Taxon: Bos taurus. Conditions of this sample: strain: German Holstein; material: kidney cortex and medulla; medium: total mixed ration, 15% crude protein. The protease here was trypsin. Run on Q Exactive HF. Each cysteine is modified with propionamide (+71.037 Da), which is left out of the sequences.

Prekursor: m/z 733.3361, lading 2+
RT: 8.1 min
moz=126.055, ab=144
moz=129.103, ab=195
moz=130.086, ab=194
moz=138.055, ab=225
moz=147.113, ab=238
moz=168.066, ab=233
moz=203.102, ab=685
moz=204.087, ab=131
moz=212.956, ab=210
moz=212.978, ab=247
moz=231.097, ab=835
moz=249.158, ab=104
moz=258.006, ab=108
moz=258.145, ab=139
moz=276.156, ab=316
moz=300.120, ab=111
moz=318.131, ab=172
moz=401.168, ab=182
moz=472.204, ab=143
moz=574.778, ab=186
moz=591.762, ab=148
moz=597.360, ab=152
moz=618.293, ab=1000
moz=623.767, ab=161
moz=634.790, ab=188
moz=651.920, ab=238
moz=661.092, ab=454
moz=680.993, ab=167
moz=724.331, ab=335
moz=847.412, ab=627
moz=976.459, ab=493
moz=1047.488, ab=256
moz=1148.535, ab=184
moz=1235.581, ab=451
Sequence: TESTAEGKEQEEK (0.99)
Chemical formula: C58H96N16O28
Protein match: Matrin 3 (MATR3, A0AAA9TE63)
Position in protein: 618-630
Taxon: Bos taurus
Marked peaks: [(129.103, "y1-H2O"), (130.086, "y1-NH3"), (147.113, "y1"), (203.102, "a2"), (231.097, "b2"), (258.145, "y2-H2O"), (276.156, "y2"), (300.120, "b3-H2O"), (318.131, "b3"), (401.168, "b4-H2O"), (472.204, "b5-H2O"), (574.778, "y10(2+)"), (618.293, "y11(2+)"), (724.331, "p-H2O(2+)"), (847.412, "y7"), (976.459, "y8"), (1047.488, "y9"), (1148.535, "y10"), (1235.581, "y11")]